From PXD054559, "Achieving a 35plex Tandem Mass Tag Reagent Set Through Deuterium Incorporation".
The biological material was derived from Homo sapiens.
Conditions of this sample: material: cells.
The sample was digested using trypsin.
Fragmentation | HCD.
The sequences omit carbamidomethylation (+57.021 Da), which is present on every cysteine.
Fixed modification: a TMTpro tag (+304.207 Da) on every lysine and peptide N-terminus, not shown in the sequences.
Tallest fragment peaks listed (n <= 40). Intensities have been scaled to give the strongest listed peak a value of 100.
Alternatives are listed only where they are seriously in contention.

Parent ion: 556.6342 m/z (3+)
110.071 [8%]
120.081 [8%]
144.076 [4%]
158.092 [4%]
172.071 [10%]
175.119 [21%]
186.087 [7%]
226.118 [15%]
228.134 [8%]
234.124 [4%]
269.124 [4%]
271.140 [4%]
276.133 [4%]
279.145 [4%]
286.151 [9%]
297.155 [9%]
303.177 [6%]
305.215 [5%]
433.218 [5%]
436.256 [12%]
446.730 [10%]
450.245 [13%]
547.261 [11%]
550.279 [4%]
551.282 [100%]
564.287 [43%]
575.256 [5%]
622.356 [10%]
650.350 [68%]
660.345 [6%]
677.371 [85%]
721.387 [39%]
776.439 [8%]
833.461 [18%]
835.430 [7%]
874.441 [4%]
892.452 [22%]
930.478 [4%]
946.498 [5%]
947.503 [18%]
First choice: MDVANGVINFQR (firm, 99%)
PTMs: only the fixed ones | Error: +1.3 ppm | Cleavages seen: 11 of 11 | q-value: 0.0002 | Source protein: tRNA pseudouridine(38/39) synthase (PUS3, Q9BZE2) | Location: 228-239 | Species: Homo sapiens | Observed mass: 1666.881 Da | Residues the ladder does not order: none
Annotated peaks: 120.081 [imm(F)] | 144.076 [internal-NG-CO] | 158.092 [y1-NH3] | 172.071 [internal-NG] | 175.119 [y1] | 186.087 [internal-AN] | 228.134 [internal-IN] | 271.140 [internal-NGV] | 276.133 [internal-FQ] | 286.151 [y2-NH3] | 303.177 [y2] | 305.215 [cleaved tag] | 433.218 [y3-NH3] | 436.256 [b1] | 450.245 [y3] | 547.261 [y4-NH3] | 551.282 [b2] | 564.287 [y4] | 622.356 [a3] | 650.350 [b3] | 660.345 [y5-NH3] | 677.371 [y5] | 721.387 [b4] | 776.439 [y6] | 833.461 [y7] | 835.430 [b5] | 874.441 [b6-H2O] | 892.452 [b6] | 930.478 [y8-NH3] | 947.503 [y8]